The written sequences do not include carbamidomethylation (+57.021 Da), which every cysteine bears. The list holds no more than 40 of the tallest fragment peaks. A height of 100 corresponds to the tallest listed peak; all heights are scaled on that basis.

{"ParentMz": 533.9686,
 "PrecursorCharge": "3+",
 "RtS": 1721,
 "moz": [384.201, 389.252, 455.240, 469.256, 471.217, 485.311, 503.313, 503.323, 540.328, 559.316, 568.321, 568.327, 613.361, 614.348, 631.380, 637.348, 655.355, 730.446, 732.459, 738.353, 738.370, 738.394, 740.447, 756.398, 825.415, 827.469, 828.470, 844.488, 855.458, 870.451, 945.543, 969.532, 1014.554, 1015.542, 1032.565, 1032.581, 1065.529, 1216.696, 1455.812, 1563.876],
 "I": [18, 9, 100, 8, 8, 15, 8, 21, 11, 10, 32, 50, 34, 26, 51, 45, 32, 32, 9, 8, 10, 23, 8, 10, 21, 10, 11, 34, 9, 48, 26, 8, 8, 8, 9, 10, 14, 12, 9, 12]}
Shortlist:
* HFVALSTNVQEVKK (confidence 99%)
Formula: C72H118N20O21
Bond coverage: 8 of 13
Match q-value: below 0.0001
Source protein: Glucose-6-phosphate isomerase (pgi, A0A3M7LCY7)
Observed mass: 1598.884 Da
Fragment assignments: 455.240 -> b4; 631.380 -> y5; 568.327 -> b5; 870.451 -> b8; 637.348 -> b6-H2O; 844.488 -> y7; 613.361 -> y5-H2O; 730.446 -> y6; 655.355 -> b6; 614.348 -> y5-NH3; 945.543 -> y8; 738.394 -> b7-H2O; 503.323 -> y4; 384.201 -> b3; 485.311 -> y4-H2O; 1216.696 -> y11; 540.328 -> a5; 756.398 -> b7; 827.469 -> y7-NH3; 1032.565 -> y9; 969.532 -> b9; 1015.542 -> y9-NH3; 471.217 -> internal NVQE; 1014.554 -> y9-H2O

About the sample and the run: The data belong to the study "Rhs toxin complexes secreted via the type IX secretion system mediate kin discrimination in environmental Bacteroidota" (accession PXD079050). Sample species: Chryseobacterium nematophagum. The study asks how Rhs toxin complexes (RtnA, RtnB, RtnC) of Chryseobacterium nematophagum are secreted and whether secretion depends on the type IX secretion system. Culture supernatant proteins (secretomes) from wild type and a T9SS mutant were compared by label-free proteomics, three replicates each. The peptides come from proteins digested with trypsin. Which instrument? timsTOF HT.